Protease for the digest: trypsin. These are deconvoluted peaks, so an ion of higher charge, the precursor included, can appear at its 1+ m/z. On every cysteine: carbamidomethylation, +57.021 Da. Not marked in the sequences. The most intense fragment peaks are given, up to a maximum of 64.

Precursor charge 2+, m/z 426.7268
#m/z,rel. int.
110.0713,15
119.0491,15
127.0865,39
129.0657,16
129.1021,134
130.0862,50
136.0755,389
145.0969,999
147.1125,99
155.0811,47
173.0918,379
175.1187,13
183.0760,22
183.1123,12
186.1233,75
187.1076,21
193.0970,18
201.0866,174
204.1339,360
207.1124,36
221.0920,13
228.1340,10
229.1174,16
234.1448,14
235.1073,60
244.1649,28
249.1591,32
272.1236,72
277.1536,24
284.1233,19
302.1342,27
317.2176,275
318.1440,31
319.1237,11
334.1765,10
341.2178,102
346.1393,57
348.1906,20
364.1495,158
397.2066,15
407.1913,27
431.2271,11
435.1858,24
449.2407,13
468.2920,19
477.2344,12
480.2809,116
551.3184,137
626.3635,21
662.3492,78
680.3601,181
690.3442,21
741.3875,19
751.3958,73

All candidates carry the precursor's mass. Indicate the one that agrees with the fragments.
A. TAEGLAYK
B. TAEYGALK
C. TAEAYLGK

Selected: C, TAEAYLGK.

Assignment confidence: 99%
Annotation:
147.1125 y(1)
204.1339 y(2)
317.2176 y(3)
480.2809 y(4)
551.3184 y(5)
680.3601 y(6)
751.3958 y(7)
173.0918 b(2)
302.1342 b(3)
129.1021 y(1)-H2O
130.0862 y(1)-NH3
186.1233 y(2)-H2O
187.1076 y(2)-NH3
662.3492 y(6)-H2O
155.0811 b(2)-H2O
284.1233 b(3)-H2O
145.0969 a(2)
183.0760 internal AE-H2O
201.0866 internal AE
207.1124 internal AY-CO
235.1073 internal AY
249.1591 internal YL-CO
272.1236 internal AEA
277.1536 internal YL
334.1765 internal YLG
346.1393 internal EAY-H2O
348.1906 internal AYL
364.1495 internal EAY
435.1858 internal AEAY
477.2344 internal EAYL
136.0755 Y immonium